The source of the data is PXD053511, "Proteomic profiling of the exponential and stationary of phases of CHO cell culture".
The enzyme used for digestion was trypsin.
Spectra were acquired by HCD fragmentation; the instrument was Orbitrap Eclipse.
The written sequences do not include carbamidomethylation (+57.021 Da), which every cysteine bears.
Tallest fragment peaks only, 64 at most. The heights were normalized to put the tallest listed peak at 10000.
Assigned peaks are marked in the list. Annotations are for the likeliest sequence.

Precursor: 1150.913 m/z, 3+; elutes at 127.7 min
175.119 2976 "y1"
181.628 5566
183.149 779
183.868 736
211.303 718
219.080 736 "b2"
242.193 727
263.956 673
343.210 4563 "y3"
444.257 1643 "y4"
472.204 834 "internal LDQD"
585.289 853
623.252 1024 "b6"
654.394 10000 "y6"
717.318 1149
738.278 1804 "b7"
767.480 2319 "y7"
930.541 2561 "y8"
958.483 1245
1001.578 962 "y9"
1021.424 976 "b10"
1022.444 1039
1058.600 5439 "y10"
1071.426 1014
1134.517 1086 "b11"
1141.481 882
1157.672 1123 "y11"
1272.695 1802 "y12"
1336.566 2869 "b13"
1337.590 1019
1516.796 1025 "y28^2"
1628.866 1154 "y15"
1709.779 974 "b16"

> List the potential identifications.
M[Oxidation]AAEGFDPSVLSDPLYILDQDVGAYLPLTPAR (confidence 0.99)